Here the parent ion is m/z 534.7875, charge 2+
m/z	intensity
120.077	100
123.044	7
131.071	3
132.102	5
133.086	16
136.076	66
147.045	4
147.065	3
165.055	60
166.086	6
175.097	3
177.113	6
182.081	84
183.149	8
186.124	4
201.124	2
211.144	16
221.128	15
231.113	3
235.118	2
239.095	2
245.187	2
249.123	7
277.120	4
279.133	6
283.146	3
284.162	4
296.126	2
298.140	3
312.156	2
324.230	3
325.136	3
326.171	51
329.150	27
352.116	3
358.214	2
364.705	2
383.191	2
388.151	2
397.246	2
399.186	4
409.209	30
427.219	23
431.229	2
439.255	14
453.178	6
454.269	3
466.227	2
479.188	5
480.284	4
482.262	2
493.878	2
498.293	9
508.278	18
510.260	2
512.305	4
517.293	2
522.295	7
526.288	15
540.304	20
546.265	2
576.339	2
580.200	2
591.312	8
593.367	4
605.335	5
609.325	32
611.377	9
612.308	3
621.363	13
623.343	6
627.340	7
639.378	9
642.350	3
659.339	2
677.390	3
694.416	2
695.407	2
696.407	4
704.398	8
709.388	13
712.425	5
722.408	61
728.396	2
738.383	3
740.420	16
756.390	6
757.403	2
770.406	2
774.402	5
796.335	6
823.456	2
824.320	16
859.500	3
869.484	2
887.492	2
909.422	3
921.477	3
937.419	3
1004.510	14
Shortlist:
* LPLDTVTFY, probability 99%
Share of listed intensity explained: 46%; Cleavages seen: 7 of 8; Order not shown by the fragments: L1-P2
Ion assignments: 136.076 is imm. Y; 182.081 is y1; 183.149 is a2; 211.144 is b2; 324.230 is b3; 326.171 is int PLD; 329.150 is y2; 427.219 is int PLDT; 439.255 is b4; 512.305 is a5; 522.295 is b5-18; 526.288 is int PLDTV; 540.304 is b5; 611.377 is a6; 612.308 is y5-18; 621.363 is b6-18; 627.340 is int PLDTVT; 639.378 is b6; 712.425 is a7; 722.408 is b7-18; 740.420 is b7; 859.500 is a8; 869.484 is b8-18; 887.492 is b8

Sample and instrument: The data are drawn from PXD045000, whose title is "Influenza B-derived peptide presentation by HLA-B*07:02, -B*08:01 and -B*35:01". Organism: Homo sapiens. Sample details: strain: C1R.B*35:01; material: B-lymphoblastoid cells; genotype: transfected with HLA-B*35:01; treatment: uninfected; extract: HLA class I peptides immunopurified with W6/32 antibody; fraction: pool 1. Which protease was used? None; the peptides were measured undigested. Data acquired on Q Exactive.